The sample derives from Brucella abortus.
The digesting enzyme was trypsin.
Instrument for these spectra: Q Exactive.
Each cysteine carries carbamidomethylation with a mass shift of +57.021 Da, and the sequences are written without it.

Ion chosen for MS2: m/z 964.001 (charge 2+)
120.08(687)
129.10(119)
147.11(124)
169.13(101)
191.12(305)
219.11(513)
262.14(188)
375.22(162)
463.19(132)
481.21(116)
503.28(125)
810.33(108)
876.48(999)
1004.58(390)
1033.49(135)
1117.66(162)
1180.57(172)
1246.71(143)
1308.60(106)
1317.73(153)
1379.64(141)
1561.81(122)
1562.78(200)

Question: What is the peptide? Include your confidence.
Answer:
- FAFDEAELKPYLQLDK | confident

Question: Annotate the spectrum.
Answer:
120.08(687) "imm. F"
129.10(119) "y1-18"
147.11(124) "y1"
169.13(101) "n/a"
191.12(305) "a2"
219.11(513) "b2"
262.14(188) "y2"
375.22(162) "y3"
463.19(132) "int AFDE"
481.21(116) "b4"
503.28(125) "y4"
810.33(108) "b7"
876.48(999) "y7"
1004.58(390) "y8"
1033.49(135) "b9-18"
1117.66(162) "y9"
1180.57(172) "n/a"
1246.71(143) "y10"
1308.60(106) "n/a"
1317.73(153) "y11"
1379.64(141) "n/a"
1561.81(122) "y13"
1562.78(200) "n/a"

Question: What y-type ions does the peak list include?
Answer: y1, y2, y3, y4, y7, y8, y9, y10, y11 and y13.

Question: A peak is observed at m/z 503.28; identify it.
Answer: The m/z 503.28 peak is y4, meaning the last 4 residues (QLDK), charge 1+.

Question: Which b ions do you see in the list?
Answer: b2, b4 and b7.

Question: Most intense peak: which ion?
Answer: Peak at m/z 876.48, assigned y7: the last 7 residues (PYLQLDK), charge 1+.